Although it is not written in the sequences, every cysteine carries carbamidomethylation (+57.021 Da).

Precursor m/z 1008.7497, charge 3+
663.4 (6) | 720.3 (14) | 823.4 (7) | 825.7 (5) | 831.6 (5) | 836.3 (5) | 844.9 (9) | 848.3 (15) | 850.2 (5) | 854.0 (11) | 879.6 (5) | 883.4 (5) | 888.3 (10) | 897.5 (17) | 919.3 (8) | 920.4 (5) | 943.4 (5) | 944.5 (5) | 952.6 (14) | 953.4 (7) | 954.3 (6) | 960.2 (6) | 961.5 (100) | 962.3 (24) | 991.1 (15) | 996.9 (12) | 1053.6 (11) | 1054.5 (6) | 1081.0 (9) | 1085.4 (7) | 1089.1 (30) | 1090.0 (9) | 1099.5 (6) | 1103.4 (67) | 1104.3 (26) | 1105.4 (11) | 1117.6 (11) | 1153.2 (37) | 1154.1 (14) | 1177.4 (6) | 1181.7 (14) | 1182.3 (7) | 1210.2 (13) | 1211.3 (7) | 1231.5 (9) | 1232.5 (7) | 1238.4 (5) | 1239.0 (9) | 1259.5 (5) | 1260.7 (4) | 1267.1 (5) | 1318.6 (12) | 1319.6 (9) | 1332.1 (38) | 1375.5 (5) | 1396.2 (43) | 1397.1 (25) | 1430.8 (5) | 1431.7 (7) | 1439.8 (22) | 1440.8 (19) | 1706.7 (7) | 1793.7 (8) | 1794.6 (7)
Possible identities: {"FRDMLCEFCDSSSASKPSAGAGGGGEESQ": "99%"}
Chemical formula: C121H186N36O49S3
Share of listed intensity explained: 66%
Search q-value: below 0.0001
Source protein: Transcriptional activator protein Pur-alpha (CGI_10018991, K1RWS2)
Position in protein: 218-246
Organism: Magallana gigas
Neutral mass: 3023.227 Da
Order taken from the database: F1-C6, E7-F8, D10-A14, P17-S18
Peak assignments: 720.3 = y8 | 823.4 = b6 | 848.3 = y10 | 854.0 = b14²⁺ | 883.4 = y20²⁺ | 888.3 = b15-H2O²⁺ or b26³⁺ | 897.5 = b15²⁺ | 919.3 = y11 | 920.4 = y11 isotope | 952.6 = b7 or b16-H2O²⁺ | 961.5 = b16²⁺ | 1053.6 = b18²⁺ | 1085.4 = y13-H2O | 1089.1 = b19²⁺ | 1099.5 = b8 | 1103.4 = y13 | 1104.3 = y13 isotope | 1117.6 = b20²⁺ | 1153.2 = b21²⁺ | 1181.7 = b22²⁺ or y24²⁺ | 1210.2 = b23²⁺ | 1231.5 = y14 | 1232.5 = y14 isotope | 1239.0 = b24²⁺ | 1259.5 = b9 | 1260.7 = b9 isotope | 1267.1 = b25²⁺ | 1318.6 = y15 | 1319.6 = y15 isotope | 1396.2 = b27²⁺ | 1439.8 = b28²⁺ | 1706.7 = b14 | 1793.7 = b15 | 1794.6 = b15 isotope

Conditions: The analysed material came from Magallana gigas. Experimental condition: material: gill mitochondria; extract: phosphoprotein-enriched mitochondrial proteins. Proteins were proteolysed with trypsin. Low-resolution MS/MS; allow 0.5 m/z on fragment masses.